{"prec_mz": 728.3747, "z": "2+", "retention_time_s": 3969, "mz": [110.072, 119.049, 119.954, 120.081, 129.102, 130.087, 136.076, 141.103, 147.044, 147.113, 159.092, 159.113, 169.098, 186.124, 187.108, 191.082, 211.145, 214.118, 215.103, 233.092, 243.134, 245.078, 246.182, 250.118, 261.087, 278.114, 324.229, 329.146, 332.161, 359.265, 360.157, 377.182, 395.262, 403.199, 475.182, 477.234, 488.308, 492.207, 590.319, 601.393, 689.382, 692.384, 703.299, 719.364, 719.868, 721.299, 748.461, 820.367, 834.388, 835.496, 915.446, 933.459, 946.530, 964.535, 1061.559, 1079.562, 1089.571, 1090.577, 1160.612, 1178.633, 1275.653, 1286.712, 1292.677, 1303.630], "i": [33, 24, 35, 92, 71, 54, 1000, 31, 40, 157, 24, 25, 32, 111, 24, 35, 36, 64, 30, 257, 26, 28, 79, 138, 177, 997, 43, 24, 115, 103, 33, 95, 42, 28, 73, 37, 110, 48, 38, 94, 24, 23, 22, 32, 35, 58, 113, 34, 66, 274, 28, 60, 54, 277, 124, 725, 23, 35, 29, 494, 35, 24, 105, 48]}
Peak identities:
* 120.08 = immonium F
* 129.10 = y1-H2O
* 130.09 = y1-NH3
* 136.08 = immonium Y
* 147.11 = y1
* 186.12 = int(NV-CO)
* 187.11 = int(VD-CO)
* 214.12 = int(NV)
* 215.10 = int(VD)
* 243.13 = int(LE)
* 245.08 = int(DE)
* 246.18 = y2
* 250.12 = a2
* 261.09 = b2-NH3
* 278.11 = b2
* 329.15 = int(NVD)
* 359.27 = y3
* 360.16 = b3-NH3
* 377.18 = b3
* 475.18 = b4-NH3
* 477.23 = int(ESFL)
* 488.31 = y4
* 492.21 = b4
* 601.39 = y5
* 719.36 = precursor-H2O²⁺
* 719.87 = precursor-H2O²⁺ iso1
* 748.46 = y6
* 835.50 = y7
* 946.53 = y8-H2O
* 964.54 = y8
* 1061.56 = y9-H2O
* 1079.56 = y9
* 1160.61 = y10-H2O
* 1178.63 = y10
* 1275.65 = y11-NH3
* 1292.68 = y11
Assignment: YNVDESFLELVK (confident)
Formula: C67H102N14O22
Calculated monoisotopic mass: 1454.7293 Da
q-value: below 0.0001
Precursor neutral mass: 1454.735 Da
Residues whose order the peaks leave open: none

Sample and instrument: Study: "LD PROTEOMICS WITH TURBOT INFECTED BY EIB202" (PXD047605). The specimen is from Scophthalmus maximus. Conditions of this sample: material: liver lipid droplets; time: 48 hours post-injection; treatment: PBS injection (control). Digestion was done with trypsin. Fragment spectra were generated by HCD and measured on Q Exactive HF.